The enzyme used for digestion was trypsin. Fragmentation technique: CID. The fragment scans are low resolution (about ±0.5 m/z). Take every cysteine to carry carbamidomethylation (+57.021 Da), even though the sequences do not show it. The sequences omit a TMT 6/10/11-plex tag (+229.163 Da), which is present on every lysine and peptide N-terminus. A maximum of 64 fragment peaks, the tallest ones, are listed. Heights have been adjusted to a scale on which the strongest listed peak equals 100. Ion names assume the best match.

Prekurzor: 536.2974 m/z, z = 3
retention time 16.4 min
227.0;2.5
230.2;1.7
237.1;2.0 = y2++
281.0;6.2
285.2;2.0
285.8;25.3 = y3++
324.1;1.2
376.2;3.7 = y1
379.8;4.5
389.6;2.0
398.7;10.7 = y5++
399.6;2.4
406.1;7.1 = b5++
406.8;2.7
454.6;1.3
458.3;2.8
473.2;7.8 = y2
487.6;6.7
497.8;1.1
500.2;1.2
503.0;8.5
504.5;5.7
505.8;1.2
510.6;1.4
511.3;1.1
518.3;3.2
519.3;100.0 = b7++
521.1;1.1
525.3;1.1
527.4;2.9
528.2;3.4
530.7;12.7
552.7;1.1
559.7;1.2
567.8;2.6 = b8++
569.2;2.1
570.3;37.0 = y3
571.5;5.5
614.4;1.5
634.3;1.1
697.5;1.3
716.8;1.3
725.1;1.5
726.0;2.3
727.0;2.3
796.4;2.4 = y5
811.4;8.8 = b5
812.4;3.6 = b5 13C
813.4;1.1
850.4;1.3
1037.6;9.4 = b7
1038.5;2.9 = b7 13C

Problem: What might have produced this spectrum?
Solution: HMQANPEPPK - very strong

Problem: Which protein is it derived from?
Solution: Ras suppressor protein 1 (RSU1, Q15404, Homo sapiens), residues 249 to 258; it is shared, with other genes numbering 1.

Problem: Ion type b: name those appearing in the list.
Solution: b5, b7 and b8.

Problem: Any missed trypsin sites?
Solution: None present.

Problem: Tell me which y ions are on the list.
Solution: y1, y2, y3 and y5.